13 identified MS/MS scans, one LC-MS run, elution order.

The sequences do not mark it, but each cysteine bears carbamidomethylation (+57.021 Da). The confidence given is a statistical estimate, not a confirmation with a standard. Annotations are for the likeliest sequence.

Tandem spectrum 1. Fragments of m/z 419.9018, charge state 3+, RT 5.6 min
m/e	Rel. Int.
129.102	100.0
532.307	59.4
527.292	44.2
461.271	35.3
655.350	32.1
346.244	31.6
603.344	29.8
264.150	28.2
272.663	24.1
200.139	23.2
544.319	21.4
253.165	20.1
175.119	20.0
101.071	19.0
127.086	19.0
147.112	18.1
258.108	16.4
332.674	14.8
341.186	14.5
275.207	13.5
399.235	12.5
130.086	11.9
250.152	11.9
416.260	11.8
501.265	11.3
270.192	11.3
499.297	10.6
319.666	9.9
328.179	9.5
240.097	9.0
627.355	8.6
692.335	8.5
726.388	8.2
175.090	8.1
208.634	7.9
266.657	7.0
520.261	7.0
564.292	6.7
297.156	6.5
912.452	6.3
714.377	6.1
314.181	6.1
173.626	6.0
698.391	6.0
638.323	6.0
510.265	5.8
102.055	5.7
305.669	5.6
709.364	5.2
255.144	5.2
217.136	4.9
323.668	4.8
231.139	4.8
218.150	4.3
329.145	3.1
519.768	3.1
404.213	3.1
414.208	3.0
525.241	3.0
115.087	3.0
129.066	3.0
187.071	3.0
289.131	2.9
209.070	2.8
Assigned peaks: 101.071 imm. Q | 102.055 imm. E | 127.086 b2-NH3++ | 129.102 y1-H2O | 130.086 y1-NH3 | 147.112 y1 | 173.626 y3++ | 187.071 int(AD) | 200.139 int(AK) | 231.139 y4++ | 240.097 int(EQ-H2O) | 253.165 b2-NH3 | 255.144 b4-H2O++ | 258.108 int(EQ) | 264.150 b4++ | 266.657 y5++ | 270.192 b2 | 275.207 y2 | 319.666 b5-NH3++ | 328.179 b5++ | 329.145 int(AADA) | 346.244 y3 | 399.235 b3 | 414.208 int(REQ) | 461.271 y4 | 499.297 a4 | 510.265 b4-NH3 | 527.292 b4 | 532.307 y5 | 564.292 y10-NH3++ | 603.344 y6 | 627.355 a5 | 638.323 b5-NH3 | 655.350 b5 | 698.391 a6 | 709.364 b6-NH3 | 714.377 y7-NH3 | 726.388 b6 | 912.452 b8
Interpretation: LREQQAADAKK
Probability: 99%
Lower-ranked matches: none in contention
Molecular formula: C52H92N18O18
Matched intensity: 76%
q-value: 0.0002
Measured neutral mass: 1256.684 Da

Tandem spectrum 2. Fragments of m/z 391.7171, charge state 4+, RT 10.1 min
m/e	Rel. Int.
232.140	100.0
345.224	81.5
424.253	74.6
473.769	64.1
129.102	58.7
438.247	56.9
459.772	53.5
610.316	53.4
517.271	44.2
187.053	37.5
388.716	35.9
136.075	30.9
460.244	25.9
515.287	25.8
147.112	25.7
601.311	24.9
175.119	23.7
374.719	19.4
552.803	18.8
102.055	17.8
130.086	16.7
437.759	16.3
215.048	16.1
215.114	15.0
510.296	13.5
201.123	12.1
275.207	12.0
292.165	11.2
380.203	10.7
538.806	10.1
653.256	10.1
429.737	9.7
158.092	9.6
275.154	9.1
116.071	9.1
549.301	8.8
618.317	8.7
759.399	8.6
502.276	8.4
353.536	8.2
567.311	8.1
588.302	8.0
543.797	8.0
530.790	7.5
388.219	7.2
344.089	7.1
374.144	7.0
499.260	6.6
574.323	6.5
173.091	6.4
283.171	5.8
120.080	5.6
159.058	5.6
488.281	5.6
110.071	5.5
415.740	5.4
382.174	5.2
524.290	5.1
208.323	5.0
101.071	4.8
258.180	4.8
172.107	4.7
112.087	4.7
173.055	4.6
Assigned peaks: 110.071 imm. H | 112.087 imm. R-NH3 | 158.092 y1-NH3 | 173.055 int(GD) | 173.091 int(AT) | 175.119 y1 | 215.114 y2-NH3 | 232.140 y2 | 345.224 y3 | 380.203 b7-NH3++ | 388.716 b7++ | 429.737 b8-NH3++ | 438.247 b8++ | 473.769 b9++ | 499.260 y5-H2O | 515.287 b10-H2O++ | 517.271 y5 | 524.290 b10++ | 543.797 b11-H2O++ | 552.803 b11++ | 601.311 b12-H2O++ | 610.316 b12++ | 618.317 y6 | 759.399 b7-NH3
Interpretation: THRRPGAVATGDIGR
Probability: 99%
Lower-ranked matches: none in contention
Molecular formula: C64H110N26O20
Matched intensity: 51%
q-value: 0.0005
Measured neutral mass: 1562.839 Da

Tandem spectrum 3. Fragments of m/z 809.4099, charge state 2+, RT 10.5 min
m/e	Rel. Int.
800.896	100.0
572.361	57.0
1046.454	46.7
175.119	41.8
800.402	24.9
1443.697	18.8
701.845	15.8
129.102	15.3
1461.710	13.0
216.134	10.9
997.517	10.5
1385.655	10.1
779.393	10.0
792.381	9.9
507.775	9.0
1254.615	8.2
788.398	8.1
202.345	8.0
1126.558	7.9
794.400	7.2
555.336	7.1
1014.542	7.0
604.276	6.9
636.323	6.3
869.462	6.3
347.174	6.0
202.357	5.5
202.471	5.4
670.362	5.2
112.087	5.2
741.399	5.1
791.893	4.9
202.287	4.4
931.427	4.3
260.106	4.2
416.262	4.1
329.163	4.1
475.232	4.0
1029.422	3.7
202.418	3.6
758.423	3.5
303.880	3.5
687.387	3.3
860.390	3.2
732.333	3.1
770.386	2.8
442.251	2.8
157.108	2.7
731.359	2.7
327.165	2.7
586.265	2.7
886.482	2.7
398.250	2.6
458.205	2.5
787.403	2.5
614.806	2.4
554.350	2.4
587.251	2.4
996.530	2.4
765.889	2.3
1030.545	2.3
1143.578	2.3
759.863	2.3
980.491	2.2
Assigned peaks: 112.087 imm. R-NH3 | 157.108 y1-H2O | 175.119 y1 | 216.134 b2 | 260.106 int(MQ) | 329.163 b3-H2O | 347.174 b3 | 398.250 int(LQR) | 442.251 y3-NH3 | 458.205 b4-NH3 | 475.232 b4 | 507.775 y8++ | 554.350 y4-H2O | 555.336 y4-NH3 | 572.361 y4 | 586.265 b5-H2O | 587.251 b5-NH3 | 604.276 b5 | 636.323 y10++ | 670.362 y5-NH3 | 687.387 y5 | 701.845 y11++ | 732.333 b6 | 741.399 y6-NH3 | 758.423 y6 | 765.889 y12++ | 800.402 p-H2O++ | 800.896 p-NH3++ | 860.390 b7 | 869.462 y7-NH3 | 886.482 y7 | 931.427 b8 | 996.530 y8-H2O | 997.517 y8-NH3 | 1014.542 y8 | 1029.422 b9-NH3 | 1046.454 b9 | 1126.558 y9-NH3 | 1143.578 y9 | 1254.615 y10-NH3 | 1385.655 y11-NH3 | 1443.697 b12
Interpretation: SKMQEQQADLQRR
Probability: 99%
Lower-ranked matches: none in contention
Molecular formula: C64H112N24O23S
Matched intensity: 80%
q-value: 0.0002
Measured neutral mass: 1616.805 Da

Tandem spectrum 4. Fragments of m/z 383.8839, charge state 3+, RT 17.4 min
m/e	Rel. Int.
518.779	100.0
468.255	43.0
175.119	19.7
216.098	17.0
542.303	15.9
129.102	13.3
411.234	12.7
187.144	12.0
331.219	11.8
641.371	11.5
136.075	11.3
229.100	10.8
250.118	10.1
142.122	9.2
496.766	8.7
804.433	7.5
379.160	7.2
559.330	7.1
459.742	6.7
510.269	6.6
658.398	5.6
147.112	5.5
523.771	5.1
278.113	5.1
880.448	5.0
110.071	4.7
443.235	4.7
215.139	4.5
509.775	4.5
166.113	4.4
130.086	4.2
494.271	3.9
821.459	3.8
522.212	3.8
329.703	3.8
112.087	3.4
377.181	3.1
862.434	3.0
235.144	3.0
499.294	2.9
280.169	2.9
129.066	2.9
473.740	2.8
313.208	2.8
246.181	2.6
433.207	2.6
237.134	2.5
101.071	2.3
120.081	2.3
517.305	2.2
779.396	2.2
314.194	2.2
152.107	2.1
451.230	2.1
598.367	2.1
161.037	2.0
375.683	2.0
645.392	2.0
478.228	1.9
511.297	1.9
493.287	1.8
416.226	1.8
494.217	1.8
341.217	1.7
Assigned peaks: 112.087 imm. R-NH3 | 136.075 imm. Y | 166.113 y2++ | 175.119 y1 | 187.144 a2 | 215.139 b2 | 216.098 int(TN) | 250.118 int(NY-CO) | 278.113 int(NY) | 280.169 y4++ | 313.208 y2-H2O | 314.194 y2-NH3 | 329.703 y5++ | 331.219 y2 | 377.181 int(NYV) | 379.160 int(TNY) | 411.234 y6++ | 443.235 y3-NH3 | 459.742 y7-NH3++ | 468.255 y7++ | 478.228 int(TNYV) | 509.775 y8-H2O++ | 510.269 y8-NH3++ | 518.779 y8++ | 542.303 y4-NH3 | 559.330 y4 | 641.371 y5-NH3 | 658.398 y5 | 804.433 y6-NH3 | 821.459 y6
Interpretation: ITNYVVERR
Probability: 99%
Lower-ranked matches: none in contention
Molecular formula: C50H84N16O15
Matched intensity: 74%
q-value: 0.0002
Measured neutral mass: 1148.630 Da

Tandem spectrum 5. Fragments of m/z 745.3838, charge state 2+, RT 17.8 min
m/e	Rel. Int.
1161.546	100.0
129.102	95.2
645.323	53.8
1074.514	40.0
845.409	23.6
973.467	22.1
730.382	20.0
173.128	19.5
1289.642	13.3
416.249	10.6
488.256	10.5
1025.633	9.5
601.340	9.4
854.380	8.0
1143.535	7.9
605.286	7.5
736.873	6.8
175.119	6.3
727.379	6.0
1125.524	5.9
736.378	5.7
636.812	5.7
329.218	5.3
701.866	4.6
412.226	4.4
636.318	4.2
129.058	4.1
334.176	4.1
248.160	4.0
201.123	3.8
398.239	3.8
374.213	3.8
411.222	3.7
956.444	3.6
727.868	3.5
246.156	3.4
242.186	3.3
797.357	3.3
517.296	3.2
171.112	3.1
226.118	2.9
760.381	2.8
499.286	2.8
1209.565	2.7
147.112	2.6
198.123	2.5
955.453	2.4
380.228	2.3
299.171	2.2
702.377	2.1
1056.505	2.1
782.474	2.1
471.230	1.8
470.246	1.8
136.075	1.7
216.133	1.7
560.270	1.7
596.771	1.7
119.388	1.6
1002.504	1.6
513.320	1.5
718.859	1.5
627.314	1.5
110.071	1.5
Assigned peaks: 173.128 a2 | 175.119 y1 | 198.123 int(KS-H2O) | 201.123 b2 | 216.133 int(KS) | 242.186 int(LK) | 246.156 y2 | 329.218 b3 | 374.213 y3 | 398.239 b4-H2O | 416.249 b4 | 470.246 y4-H2O | 471.230 y4-NH3 | 488.256 y4 | 499.286 b5-H2O | 517.296 b5 | 601.340 y5 | 636.318 y11-H2O++ | 636.812 y11-NH3++ | 645.323 y11++ | 701.866 y12++ | 730.382 y6 | 736.378 p-H2O++ | 736.873 p-NH3++ | 760.381 b7 | 845.409 y7 | 955.453 y8-H2O | 956.444 y8-NH3 | 973.467 y8 | 1002.504 b9 | 1056.505 y9-H2O | 1074.514 y9 | 1143.535 y10-H2O | 1161.546 y10 | 1289.642 y11
Interpretation: SLKSTQDEINQAR
Probability: 99%
Lower-ranked matches: none in contention
Molecular formula: C60H104N20O24
Matched intensity: 68%
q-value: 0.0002
Measured neutral mass: 1488.753 Da

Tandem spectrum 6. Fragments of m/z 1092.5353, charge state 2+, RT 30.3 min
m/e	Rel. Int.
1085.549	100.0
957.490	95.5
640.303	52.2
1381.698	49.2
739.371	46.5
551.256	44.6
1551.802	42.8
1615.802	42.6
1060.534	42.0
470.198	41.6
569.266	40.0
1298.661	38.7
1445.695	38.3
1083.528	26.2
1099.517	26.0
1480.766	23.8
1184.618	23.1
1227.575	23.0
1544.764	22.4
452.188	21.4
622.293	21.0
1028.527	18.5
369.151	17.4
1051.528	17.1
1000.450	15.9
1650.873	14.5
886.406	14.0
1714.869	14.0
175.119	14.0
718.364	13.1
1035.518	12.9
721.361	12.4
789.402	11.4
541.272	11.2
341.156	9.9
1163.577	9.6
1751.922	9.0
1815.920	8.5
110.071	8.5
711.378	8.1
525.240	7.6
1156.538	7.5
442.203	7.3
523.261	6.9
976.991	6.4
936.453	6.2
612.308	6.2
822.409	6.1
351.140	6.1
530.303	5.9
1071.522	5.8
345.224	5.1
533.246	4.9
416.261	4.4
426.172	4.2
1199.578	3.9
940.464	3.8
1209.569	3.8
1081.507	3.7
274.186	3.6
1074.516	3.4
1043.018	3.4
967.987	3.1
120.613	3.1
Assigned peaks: 110.071 imm. H | 175.119 y1 | 274.186 y2 | 341.156 a4 | 345.224 y3 | 351.140 b4-H2O | 369.151 b4 | 416.261 y4 | 442.203 a5 | 452.188 b5-H2O | 470.198 b5 | 530.303 y5 | 541.272 a6 | 551.256 b6-H2O | 569.266 b6 | 612.308 a7 | 622.293 b7-H2O | 640.303 b7 | 711.378 a8 | 718.364 y7 | 721.361 b8-H2O | 739.371 b8 | 789.402 y8 | 822.409 b9-CH4SO | 886.406 b9 | 936.453 b10-CH4SO | 940.464 y10-NH3 | 957.490 y10 | 967.987 y20-H2O++ | 976.991 y20++ | 1000.450 b10 | 1028.527 y11 | 1035.518 b11-CH4SO | 1060.534 p-CH4SO++ | 1071.522 a11 | 1081.507 b11-H2O | 1083.528 p-H2O++ | 1085.549 y12 | 1099.517 b11 | 1156.538 b12 | 1163.577 b13-CH4SO | 1184.618 y13 | 1199.578 a13 | 1209.569 b13-H2O | 1227.575 b13 | 1298.661 y14 | 1381.698 y15-CH4SO | 1445.695 y15 | 1480.766 y16-CH4SO | 1544.764 y16 | 1551.802 y17-CH4SO | 1615.802 y17 | 1650.873 y18-CH4SO | 1714.869 y18 | 1751.922 y19-CH4SO | 1815.920 y19
Interpretation: SGSHTVAVM(+15.99)NVGAPAAGMNAAVR
Probability: 99%
Lower-ranked matches: none in contention
Molecular formula: C89H150N30O30S2
Matched intensity: 96%
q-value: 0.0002
Measured neutral mass: 2183.056 Da

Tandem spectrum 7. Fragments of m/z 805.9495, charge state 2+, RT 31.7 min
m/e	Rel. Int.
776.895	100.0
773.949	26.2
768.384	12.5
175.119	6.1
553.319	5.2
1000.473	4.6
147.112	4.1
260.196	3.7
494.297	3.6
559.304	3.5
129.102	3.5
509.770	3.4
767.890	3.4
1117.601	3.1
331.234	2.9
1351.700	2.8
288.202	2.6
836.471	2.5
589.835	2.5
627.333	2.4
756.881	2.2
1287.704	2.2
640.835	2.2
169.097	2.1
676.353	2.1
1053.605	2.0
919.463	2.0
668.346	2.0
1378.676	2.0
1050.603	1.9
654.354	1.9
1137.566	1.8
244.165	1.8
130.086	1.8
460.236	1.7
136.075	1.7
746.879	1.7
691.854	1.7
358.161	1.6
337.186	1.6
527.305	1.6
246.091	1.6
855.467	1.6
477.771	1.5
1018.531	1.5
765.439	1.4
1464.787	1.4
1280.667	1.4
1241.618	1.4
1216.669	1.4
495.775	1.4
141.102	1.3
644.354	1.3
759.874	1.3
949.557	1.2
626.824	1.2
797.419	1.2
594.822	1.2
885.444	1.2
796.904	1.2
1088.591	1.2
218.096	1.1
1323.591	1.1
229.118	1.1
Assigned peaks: 129.102 y1-H2O | 130.086 y1-NH3 | 136.075 imm. Y | 147.112 y1 | 260.196 y2 | 331.234 y3 | 460.236 b8++ | 494.297 y4 | 509.770 b9++ | 559.304 b10++ | 640.835 b11++ | 676.353 b12++ | 773.949 p-CH4SO++ | 855.467 b8-CH4SO | 919.463 b8 | 1018.531 b9 | 1053.605 b10-CH4SO | 1117.601 b10 | 1216.669 b11-CH4SO | 1280.667 b11 | 1287.704 b12-CH4SO | 1351.700 b12 | 1464.787 b13
Interpretation: RKTVTAM(+15.99)DVVYALK
Probability: 90%
Lower-ranked matches: none in contention
Molecular formula: C71H123N19O21S
Matched intensity: 30%
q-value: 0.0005
Measured neutral mass: 1609.884 Da

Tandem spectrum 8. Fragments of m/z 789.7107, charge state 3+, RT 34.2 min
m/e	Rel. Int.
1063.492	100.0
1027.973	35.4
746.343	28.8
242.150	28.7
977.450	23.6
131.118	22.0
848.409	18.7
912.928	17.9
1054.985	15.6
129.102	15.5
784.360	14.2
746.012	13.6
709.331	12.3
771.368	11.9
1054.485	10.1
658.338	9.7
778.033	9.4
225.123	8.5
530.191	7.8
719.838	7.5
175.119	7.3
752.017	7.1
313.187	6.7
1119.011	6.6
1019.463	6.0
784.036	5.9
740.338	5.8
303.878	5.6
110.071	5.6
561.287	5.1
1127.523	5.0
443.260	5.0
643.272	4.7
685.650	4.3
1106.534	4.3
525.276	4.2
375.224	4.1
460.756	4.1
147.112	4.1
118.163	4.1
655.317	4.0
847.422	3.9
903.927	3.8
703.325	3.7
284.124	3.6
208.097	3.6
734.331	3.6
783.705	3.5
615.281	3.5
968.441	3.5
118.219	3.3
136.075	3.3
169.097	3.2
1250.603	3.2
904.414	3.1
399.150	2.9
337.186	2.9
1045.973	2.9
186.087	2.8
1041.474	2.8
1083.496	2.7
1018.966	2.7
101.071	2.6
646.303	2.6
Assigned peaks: 101.071 imm. Q | 136.075 imm. Y | 175.119 y1 | 225.123 b2-NH3 | 242.150 b2 | 313.187 b3 | 460.756 y7++ | 525.276 y8++ | 655.317 y10++ | 685.650 y16+++ | 709.331 y17+++ | 719.838 y11++ | 752.017 y18+++ | 783.705 p-H2O+++ | 784.036 p-NH3+++ | 784.360 y12++ | 848.409 y13++ | 903.927 y14-H2O++ | 904.414 y14-NH3++ | 912.928 y14++ | 968.441 y15-H2O++ | 977.450 y15++ | 1018.966 b17++ | 1019.463 y16-NH3++ | 1027.973 y16++ | 1041.474 b9-NH3 | 1054.485 y17-H2O++ | 1054.985 y17-NH3++ | 1063.492 y17++ | 1119.011 y18-NH3++ | 1127.523 y18++
Interpretation: LQATEEKEEMEELQAYNRR
Probability: 99%
Lower-ranked matches: none in contention
Molecular formula: C98H159N29O37S
Matched intensity: 64%
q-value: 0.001
Measured neutral mass: 2366.110 Da

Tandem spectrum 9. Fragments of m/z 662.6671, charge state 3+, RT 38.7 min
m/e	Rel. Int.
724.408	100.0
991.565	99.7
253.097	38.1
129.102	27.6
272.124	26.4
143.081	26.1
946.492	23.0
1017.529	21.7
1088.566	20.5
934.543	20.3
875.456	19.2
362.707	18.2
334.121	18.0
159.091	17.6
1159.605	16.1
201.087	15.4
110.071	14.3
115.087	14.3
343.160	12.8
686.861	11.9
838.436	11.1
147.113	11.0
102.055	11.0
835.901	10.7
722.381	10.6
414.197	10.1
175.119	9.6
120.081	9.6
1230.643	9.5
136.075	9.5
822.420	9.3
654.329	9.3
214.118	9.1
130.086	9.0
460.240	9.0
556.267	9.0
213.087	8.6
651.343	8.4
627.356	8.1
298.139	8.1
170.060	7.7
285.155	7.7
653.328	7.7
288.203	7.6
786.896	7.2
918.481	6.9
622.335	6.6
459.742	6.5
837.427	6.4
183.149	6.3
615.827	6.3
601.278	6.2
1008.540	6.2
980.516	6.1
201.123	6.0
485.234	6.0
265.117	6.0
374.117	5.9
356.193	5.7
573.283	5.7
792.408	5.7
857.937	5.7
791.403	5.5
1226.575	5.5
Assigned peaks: 102.055 imm. E | 115.087 a2 | 143.081 b2 | 175.119 y1 | 214.118 int(AAA) | 272.124 b3 | 285.155 int(AAAA) | 343.160 b4 | 414.197 b5 | 615.827 y13++ | 651.343 y14++ | 686.861 y15++ | 722.381 y16++ | 786.896 y17++ | 822.420 y18++ | 857.937 y19++ | 875.456 y8 | 946.492 y9 | 1017.529 y10 | 1088.566 y11 | 1159.605 y12 | 1230.643 y13
Interpretation: AAEAAEAAAAAAAAGSGKLEER
Probability: 99%
Lower-ranked matches: none in contention
Molecular formula: C81H136N26O32
Matched intensity: 33%
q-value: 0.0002
Measured neutral mass: 1984.979 Da

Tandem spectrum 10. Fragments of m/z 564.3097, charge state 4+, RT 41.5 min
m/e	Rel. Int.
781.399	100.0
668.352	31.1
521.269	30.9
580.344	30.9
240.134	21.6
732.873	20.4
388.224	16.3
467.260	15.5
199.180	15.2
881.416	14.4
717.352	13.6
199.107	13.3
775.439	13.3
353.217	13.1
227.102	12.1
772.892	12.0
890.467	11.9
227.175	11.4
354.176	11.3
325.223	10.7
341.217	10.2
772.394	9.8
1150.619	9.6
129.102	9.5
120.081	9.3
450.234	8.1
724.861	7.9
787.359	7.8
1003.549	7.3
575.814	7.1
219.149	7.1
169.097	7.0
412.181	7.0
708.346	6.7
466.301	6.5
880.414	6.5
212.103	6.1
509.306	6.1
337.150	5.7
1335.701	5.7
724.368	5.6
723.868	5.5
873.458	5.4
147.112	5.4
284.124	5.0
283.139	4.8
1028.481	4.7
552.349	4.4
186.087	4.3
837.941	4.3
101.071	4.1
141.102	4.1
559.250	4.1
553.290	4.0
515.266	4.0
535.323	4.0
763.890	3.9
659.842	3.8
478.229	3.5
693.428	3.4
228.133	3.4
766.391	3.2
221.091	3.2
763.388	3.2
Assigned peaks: 101.071 imm. Q | 120.081 imm. F | 129.102 y1-H2O | 141.102 int(PA-CO) | 147.112 y1 | 169.097 int(PA) | 186.087 int(GQ) | 199.107 int(PE-CO) | 199.180 a2 | 212.103 int(NP) | 227.102 int(PE) | 227.175 b2 | 228.133 int(LN) | 240.134 int(PAA) | 283.139 int(NPA) | 284.124 int(PEG) | 341.217 b3 | 353.217 int(PAAI) | 354.176 int(NPAA) | 388.224 y7++ | 412.181 int(PEGQ) | 509.306 b5 | 521.269 y14+++ | 552.349 a6 | 559.250 int(PEGQF) | 575.814 y10++ | 580.344 b6 | 659.842 y12-NH3++ | 668.352 y12++ | 693.428 b7 | 723.868 y13-H2O++ | 724.368 y13-H2O++ isotope | 732.873 y13++ | 772.394 y14-H2O++ | 772.892 y14-NH3++ | 775.439 y7 | 781.399 y14++ | 837.941 y15++ | 873.458 y16++ | 890.467 y8 | 1003.549 y9 | 1150.619 y10 | 1335.701 y12
Interpretation: ILNPAAIPEGQFIDSRKGAEK
Probability: 99%
Lower-ranked matches: none in contention
Molecular formula: C100H164N28O31
Matched intensity: 79%
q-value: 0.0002
Measured neutral mass: 2253.210 Da

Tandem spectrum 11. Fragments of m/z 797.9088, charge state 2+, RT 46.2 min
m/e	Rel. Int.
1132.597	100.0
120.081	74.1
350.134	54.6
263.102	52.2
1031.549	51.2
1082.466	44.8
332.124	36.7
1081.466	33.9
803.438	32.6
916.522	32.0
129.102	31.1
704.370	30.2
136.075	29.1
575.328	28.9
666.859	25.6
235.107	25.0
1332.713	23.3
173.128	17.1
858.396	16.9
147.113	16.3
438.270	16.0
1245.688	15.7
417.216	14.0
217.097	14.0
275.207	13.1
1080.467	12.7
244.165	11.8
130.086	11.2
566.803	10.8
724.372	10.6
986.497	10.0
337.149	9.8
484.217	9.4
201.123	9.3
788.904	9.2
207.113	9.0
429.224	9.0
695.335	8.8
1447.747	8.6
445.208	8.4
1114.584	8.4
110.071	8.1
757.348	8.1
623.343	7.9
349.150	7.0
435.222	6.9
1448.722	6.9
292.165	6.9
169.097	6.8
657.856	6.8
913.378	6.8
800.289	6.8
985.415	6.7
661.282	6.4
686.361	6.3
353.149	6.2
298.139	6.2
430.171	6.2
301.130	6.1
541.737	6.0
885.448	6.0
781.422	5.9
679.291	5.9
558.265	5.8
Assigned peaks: 110.071 imm. H | 120.081 imm. F | 129.102 y1-H2O | 130.086 y1-NH3 | 136.075 imm. Y | 147.113 y1 | 173.128 int(SL-CO) | 201.123 int(SL) | 235.107 a2 | 263.102 b2 | 275.207 y2 | 292.165 int(YK) | 301.130 int(HY) | 332.124 b3-H2O | 350.134 b3 | 429.224 int(HYK) | 430.171 int(EHY) | 438.270 y3 | 445.208 b4-H2O | 558.265 int(EHYK) | 566.803 y9++ | 575.328 y4 | 623.343 y10++ | 657.856 y11-H2O++ | 661.282 b6-H2O | 666.859 y11++ | 679.291 b6 | 686.361 y5-H2O | 704.370 y5 | 724.372 y12++ | 788.904 p-H2O++ | 803.438 y6 | 916.522 y7 | 1031.549 y8 | 1114.584 y9-H2O | 1132.597 y9 | 1245.688 y10 | 1332.713 y11 | 1447.747 y12
Interpretation: FDSLTDLVEHYKK
Probability: 99%
Lower-ranked matches: none in contention
Molecular formula: C73H111N17O23
Matched intensity: 75%
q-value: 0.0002
Measured neutral mass: 1593.803 Da

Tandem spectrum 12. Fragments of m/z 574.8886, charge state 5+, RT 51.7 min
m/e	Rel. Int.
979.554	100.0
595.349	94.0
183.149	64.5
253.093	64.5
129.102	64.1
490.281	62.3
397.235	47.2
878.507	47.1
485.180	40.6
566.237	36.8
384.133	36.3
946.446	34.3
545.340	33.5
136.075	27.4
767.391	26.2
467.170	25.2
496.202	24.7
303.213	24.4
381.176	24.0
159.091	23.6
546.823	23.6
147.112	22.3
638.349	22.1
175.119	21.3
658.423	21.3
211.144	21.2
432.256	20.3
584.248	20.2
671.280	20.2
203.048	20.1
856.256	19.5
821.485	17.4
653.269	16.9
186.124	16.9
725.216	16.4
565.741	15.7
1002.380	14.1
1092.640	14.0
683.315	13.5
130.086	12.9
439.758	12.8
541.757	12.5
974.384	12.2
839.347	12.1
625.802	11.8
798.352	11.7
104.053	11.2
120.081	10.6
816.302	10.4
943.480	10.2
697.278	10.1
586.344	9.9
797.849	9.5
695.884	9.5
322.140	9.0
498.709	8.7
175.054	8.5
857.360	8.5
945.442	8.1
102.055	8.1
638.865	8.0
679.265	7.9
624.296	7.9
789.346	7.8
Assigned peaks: 102.055 imm. E | 104.053 imm. M | 136.075 imm. Y | 159.091 imm. W | 175.119 y1 | 183.149 int(PI-CO) | 211.144 int(PI) | 253.093 b2 | 303.213 y2 | 322.140 int(TGY) | 381.176 int(PPAD) | 384.133 b3 | 397.235 y10+++ | 432.256 y3 | 439.758 y7++ | 467.170 b4-H2O | 485.180 b4 | 490.281 y8++ | 496.202 int(PPADD) | 541.757 b9++ | 545.340 y4 | 546.823 y9++ | 566.237 b5-H2O | 584.248 b5 | 586.344 y10-H2O++ | 595.349 y10++ | 625.802 b11++ | 638.865 y11++ | 653.269 b6-H2O | 658.423 y5 | 671.280 b6 | 683.315 b12++ | 695.884 y13++ | 797.849 b15++ | 798.352 b15++ isotope | 821.485 y6 | 839.347 b7-H2O | 857.360 b7 | 878.507 y7 | 943.480 y18++ | 979.554 y8 | 1092.640 y9
Interpretation: DHMTVSWKPPADDGGSPITGYLLEKR
Probability: 99%
Lower-ranked matches: none in contention
Molecular formula: C127H196N34O40S
Matched intensity: 75%
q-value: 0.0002
Measured neutral mass: 2869.407 Da

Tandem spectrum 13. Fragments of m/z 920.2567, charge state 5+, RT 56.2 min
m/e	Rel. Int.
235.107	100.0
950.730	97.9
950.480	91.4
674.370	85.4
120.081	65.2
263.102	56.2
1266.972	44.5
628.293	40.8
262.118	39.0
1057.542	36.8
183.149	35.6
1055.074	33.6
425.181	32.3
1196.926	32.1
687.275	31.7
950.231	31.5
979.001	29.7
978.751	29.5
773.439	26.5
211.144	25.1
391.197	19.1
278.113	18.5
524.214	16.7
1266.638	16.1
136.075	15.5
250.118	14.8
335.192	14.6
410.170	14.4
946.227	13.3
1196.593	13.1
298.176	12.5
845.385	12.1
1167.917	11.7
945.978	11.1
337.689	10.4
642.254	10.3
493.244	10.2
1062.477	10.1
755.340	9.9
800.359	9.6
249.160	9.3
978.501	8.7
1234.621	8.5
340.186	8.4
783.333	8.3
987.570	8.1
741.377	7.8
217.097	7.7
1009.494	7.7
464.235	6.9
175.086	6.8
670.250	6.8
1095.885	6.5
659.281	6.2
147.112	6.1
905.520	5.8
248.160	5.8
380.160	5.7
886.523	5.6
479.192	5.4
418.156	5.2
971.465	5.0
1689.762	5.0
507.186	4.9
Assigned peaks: 120.081 imm. F | 136.075 imm. Y | 147.112 y1 | 183.149 int(LP-CO) | 211.144 int(LP) | 235.107 a2 | 248.160 y2 | 250.118 int(NY-CO) | 262.118 int(FN) | 263.102 b2 | 278.113 int(NY) | 298.176 int(PLS) | 335.192 y3 | 337.689 y6++ | 340.186 int(PEL) | 391.197 int(NYL) | 410.170 b3 | 418.156 int(SSQD) | 425.181 int(FNY) | 464.235 y4 | 507.186 b4-NH3 | 524.214 b4 | 628.293 int(PLSSQD) | 659.281 a5 | 670.250 b5-NH3 | 674.370 y6 | 687.275 b5 | 773.439 y7 | 783.333 b6-NH3 | 800.359 b6 | 886.523 y8 | 905.520 y16++ | 987.570 y9 | 1055.074 y19++ | 1057.542 y28+++ | 1095.885 y29+++ | 1196.593 y32+++ | 1196.926 y32+++ isotope | 1266.638 y34+++ | 1266.972 y34+++ isotope
Interpretation: DFFNYLPLSSQDPAPVRECHDPSDRLVPELDTIVPLESTK
Probability: 90%
Lower-ranked matches: none in contention
Molecular formula: C204H314N52O67S
Matched intensity: 68%
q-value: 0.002
Measured neutral mass: 4596.247 Da

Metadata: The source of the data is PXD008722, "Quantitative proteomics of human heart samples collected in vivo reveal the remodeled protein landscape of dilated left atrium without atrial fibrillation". Origin (species): Homo sapiens. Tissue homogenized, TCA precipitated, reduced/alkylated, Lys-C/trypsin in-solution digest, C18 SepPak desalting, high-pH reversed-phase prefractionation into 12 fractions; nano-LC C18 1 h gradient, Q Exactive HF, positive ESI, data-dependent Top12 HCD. Recorded for this sample: material: right atrium biopsy; clinical group: mitral valve regurgitation; fraction: 3. Cleaved with trypsin. The fragmentation method was HCD.